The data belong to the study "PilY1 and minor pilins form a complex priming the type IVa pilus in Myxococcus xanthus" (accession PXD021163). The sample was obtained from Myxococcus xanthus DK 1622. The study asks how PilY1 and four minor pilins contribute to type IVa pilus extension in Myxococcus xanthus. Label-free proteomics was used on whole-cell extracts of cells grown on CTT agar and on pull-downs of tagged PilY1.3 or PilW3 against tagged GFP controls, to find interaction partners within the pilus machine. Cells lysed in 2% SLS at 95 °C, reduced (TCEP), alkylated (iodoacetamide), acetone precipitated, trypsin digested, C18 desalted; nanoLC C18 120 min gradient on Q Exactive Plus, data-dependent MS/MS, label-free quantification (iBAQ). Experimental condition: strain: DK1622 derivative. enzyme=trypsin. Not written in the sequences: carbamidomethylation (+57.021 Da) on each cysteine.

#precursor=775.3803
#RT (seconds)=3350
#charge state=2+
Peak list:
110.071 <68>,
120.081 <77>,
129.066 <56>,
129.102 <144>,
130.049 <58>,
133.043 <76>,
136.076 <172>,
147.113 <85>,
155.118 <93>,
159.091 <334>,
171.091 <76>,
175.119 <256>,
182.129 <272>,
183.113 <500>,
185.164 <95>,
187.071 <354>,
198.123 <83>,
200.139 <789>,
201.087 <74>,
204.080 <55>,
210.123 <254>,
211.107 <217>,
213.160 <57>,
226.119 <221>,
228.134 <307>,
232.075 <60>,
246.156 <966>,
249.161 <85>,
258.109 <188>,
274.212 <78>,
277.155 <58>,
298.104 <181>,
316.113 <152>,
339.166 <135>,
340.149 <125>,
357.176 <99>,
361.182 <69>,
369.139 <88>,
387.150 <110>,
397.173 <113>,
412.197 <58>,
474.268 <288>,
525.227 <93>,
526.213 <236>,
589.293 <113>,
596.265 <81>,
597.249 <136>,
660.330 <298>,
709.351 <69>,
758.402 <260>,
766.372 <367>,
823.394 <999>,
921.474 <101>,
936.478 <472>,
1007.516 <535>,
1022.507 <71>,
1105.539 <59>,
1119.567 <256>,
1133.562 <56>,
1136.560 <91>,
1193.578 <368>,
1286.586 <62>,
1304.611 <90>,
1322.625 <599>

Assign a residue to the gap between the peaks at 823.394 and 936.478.
Spacing 113.084 -> leucine or isoleucine (L/I), residue mass 113.084.

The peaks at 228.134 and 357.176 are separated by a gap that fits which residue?
A residue mass of 129.043, that of glutamate (E), matches the observed gap of 129.042.

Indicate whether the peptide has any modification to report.
No, there is none to report.

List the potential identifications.
QVEGEAIYADLDAR
Match confidence: 99%

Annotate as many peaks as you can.
175.119: y1
246.156: y2
361.182: y3
474.268: y4
589.293: y5
660.330: y6
823.394: y7
412.197: y7 2+
936.478: y8
1007.516: y9
1136.560: y10
1193.578: y11
1322.625: y12
228.134: b2
357.176: b3
1304.611: b12
210.123: b2-H2O
211.107: b2-NH3
339.166: b3-H2O
340.149: b3-NH3
397.173: b4-NH3
525.227: b5-H2O
526.213: b5-NH3
596.265: b6-H2O
597.249: b6-NH3
709.351: b7-H2O
1286.586: b12-H2O
200.139: a2
766.372: precursor-H2O 2+
187.071: internal-EG
201.087: internal-EA
249.161: internal-IY-CO
258.109: internal-GEA
277.155: internal-IY
298.104: internal-EGE-H2O
316.113: internal-EGE
387.150: internal-EGEA
136.076: imm. Y

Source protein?
YicC family protein (MXAN_4706, Q1D3A5), residues 149 to 162.

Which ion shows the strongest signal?
The signal at m/z 823.394 corresponds to y7, namely the last 7 residues (YADLDAR), charge 1+.

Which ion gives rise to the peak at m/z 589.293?
The ion y5 gives the peak at m/z 589.293; it corresponds to the last 5 residues (DLDAR), charge 1+.